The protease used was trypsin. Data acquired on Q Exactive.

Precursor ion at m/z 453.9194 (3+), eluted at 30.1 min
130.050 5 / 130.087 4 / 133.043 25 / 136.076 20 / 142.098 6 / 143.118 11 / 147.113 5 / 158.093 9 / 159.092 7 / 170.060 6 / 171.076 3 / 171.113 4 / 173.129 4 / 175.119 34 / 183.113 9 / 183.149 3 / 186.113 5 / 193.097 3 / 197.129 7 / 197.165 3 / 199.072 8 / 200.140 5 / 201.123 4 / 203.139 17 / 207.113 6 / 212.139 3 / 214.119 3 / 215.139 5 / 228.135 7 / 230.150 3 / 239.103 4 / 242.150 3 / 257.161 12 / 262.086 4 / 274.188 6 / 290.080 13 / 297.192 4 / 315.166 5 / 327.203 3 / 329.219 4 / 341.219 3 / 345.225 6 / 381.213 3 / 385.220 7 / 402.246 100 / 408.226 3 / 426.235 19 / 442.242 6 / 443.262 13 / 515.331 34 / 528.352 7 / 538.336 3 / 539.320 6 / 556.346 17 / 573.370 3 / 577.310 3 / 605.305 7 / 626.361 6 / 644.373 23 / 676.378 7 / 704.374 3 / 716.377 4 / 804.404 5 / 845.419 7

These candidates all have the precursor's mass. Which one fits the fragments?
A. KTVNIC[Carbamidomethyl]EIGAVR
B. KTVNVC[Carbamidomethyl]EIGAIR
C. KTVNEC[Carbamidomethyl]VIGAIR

Answer: A
How many b and y ions match? 13 for A, 4 for B and 4 for C.

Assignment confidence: firm, 99%
Ions assigned:
* 175.12 = y1 +R
* 274.19 = y2 +V
* 345.23 = y3 +A
* 402.25 = y4 +G
* 515.33 = y5 +I
* 644.37 = y6 +E
* 804.40 = y7 +C[Carbamidomethyl]
* 230.15 = b2 +KT
* 329.22 = b3 +V
* 443.26 = b4 +N
* 556.35 = b5 +I
* 716.38 = b6 +C[Carbamidomethyl]
* 845.42 = b7 +E
* 158.09 = y1-NH3
* 257.16 = y2-NH3
* 385.22 = y4-NH3
* 626.36 = y6-H2O
* 212.14 = b2-H2O
* 426.24 = b4-NH3
* 538.34 = b5-H2O
* 539.32 = b5-NH3
* 528.35 = a5
* 143.12 = internal IG-CO
* 171.11 = internal IG
* 173.13 = internal TV-CO
* 183.11 = internal TV-H2O
* 200.14 = internal NI-CO
* 201.12 = internal TV
* 214.12 = internal VN
* 228.14 = internal NI
* 242.15 = internal IGA
* 262.09 = internal C[Carbamidomethyl]E-CO
* 290.08 = internal C[Carbamidomethyl]E
* 315.17 = internal TVN
* 327.20 = internal VNI
* 341.22 = internal IGAV
* 133.04 = immonium C(cam)